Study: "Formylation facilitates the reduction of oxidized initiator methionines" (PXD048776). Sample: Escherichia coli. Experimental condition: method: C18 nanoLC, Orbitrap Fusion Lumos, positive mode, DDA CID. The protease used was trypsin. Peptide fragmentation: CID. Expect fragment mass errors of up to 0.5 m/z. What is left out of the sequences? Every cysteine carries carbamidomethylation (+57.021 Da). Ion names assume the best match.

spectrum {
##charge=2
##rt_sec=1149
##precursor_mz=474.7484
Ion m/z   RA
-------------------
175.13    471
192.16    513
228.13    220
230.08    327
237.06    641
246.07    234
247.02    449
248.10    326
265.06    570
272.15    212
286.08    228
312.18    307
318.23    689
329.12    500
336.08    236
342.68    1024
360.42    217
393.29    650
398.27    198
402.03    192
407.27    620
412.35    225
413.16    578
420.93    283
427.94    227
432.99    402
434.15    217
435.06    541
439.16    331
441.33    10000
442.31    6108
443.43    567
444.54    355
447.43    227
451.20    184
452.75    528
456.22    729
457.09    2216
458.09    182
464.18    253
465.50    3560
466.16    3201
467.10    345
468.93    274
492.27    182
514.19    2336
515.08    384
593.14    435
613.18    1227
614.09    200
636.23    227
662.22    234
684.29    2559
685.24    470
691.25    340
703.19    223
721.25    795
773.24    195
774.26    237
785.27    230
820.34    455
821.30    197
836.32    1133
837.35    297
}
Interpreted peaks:
175.13 y1
237.06 a2
247.02 b2-H2O
265.06 b2
312.18 y2
336.08 b3
342.68 y6 2+
413.16 y3
435.06 b4
465.50 precursor-H2O 2+
514.19 y4
515.08 y4 13C
613.18 y5
614.09 y5 13C
684.29 y6
685.24 y6 13C
774.26 b7
785.27 y7
Proposed peptide: YTAVTTHR
Probability correct: 99%
Theoretical neutral mass: 947.4825 Da
Error: -0.2 ppm
Explained intensity: 30%
Observed mass: 947.482 Da
Stretches of unproven order: none